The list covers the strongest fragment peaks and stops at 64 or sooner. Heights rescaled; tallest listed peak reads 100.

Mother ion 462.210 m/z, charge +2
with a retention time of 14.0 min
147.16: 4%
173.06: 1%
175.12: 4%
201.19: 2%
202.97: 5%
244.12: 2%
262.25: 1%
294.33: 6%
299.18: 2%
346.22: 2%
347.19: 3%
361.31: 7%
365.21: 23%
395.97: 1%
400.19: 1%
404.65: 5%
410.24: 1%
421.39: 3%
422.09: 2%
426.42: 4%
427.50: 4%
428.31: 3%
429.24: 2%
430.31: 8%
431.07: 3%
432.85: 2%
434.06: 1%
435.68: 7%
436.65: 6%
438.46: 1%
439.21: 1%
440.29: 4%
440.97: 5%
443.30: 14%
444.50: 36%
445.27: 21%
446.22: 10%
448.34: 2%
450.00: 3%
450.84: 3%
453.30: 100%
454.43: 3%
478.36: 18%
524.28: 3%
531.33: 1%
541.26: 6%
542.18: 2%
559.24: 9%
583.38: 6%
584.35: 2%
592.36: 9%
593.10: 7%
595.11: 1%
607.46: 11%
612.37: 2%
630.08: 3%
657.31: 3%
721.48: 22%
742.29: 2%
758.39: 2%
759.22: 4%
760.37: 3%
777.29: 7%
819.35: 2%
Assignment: DSNEIAM[Oxidation]K [99%]
Modifications: oxidation on M7; Formula: C36H62N10O16S; Calculated mass: 922.4066 Da; Intensity explained: 49%; Cleavages seen: 6 of 7; Neutral mass: 922.405 Da
Matched peaks:
parent-H2O 2+	453.30
y3	365.21
y6	721.48
y4	478.36
y5	607.46
b5	559.24
b7	777.29
y2	294.33
b5-H2O	541.26
y1	147.16
a2	175.12
y3-H2O	347.19
b3-H2O	299.18
b6-H2O	612.37

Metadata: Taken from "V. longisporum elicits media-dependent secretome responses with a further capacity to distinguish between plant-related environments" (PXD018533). Sample origin: Verticillium longisporum. Conditions of this sample: strain: Vl43; material: culture supernatant (exoproteome); medium: simulated xylem medium; time: 4 days in test medium after 4 days pre-culture. Enzymatic digestion was performed using trypsin. Spectra were acquired by CID fragmentation; the instrument was LTQ Orbitrap Velos. The fragment scans are low resolution (about ±0.5 m/z).